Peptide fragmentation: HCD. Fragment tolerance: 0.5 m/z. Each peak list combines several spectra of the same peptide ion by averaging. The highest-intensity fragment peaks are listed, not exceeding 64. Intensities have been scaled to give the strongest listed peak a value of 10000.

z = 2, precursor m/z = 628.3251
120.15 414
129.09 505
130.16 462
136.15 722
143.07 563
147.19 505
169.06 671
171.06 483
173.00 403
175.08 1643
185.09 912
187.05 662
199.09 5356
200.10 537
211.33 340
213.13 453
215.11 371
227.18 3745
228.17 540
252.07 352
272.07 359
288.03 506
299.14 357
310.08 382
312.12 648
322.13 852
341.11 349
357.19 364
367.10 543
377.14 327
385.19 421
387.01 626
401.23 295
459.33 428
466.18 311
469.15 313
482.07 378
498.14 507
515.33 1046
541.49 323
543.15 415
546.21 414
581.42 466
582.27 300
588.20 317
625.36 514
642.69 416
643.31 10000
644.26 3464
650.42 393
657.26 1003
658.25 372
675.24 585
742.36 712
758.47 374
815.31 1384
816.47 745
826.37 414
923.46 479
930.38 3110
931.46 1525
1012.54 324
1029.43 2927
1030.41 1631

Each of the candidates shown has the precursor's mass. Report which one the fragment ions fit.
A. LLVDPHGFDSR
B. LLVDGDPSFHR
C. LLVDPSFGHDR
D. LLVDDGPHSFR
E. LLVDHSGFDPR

(B)

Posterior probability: 0.99
Explained peaks:
120.15 immonium F
175.08 y1
199.09 a2
227.18 b2
312.12 y2
322.13 y5++
459.33 y3
515.33 y9++
546.21 y4
625.36 y5-H2O
643.31 y5
644.26 y5 M+1
758.47 y6
815.31 y7
816.47 y7 M+1
930.38 y8
931.46 y8 M+1
1029.43 y9
1030.41 y9 M+1